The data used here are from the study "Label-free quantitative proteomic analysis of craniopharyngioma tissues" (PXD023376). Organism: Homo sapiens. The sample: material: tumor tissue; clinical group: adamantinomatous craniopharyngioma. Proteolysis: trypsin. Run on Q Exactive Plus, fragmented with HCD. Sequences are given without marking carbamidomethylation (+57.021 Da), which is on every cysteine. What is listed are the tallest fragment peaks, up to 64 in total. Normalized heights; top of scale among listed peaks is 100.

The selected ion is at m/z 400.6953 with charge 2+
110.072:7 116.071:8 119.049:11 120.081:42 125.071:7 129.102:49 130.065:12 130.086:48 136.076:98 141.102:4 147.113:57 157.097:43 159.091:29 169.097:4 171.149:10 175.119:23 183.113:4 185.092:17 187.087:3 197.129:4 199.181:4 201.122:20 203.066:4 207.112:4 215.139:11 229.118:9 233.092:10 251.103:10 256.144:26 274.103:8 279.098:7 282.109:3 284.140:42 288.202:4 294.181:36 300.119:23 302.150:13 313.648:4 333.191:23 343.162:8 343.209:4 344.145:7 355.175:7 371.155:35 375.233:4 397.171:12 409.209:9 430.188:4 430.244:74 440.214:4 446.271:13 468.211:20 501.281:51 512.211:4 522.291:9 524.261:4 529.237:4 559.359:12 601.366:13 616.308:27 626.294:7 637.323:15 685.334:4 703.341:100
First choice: SPDASPAR
Probability correct: 0.80
Competing matches: PSDASPAR 0.10
The peaks leave doubt about the order of one residue pair.
Measured neutral mass: 799.376 Da
Interpreted peaks, assuming the first:
| m/z | ion |
|---|---|
| 175.119 | y1 |
| 343.209 | y3 |
| 430.244 | y4 |
| 501.281 | y5 |
| 616.308 | y6 |
| 185.092 | b2 |
| 300.119 | b3 |
| 371.155 | b4 |
| 207.112 | y4-17(2+) |
| 282.109 | b3-18 |
| 157.097 | a2 |
| 343.162 | a4 |
| 274.103 | internal-DAS |
| 468.211 | internal-PDASP |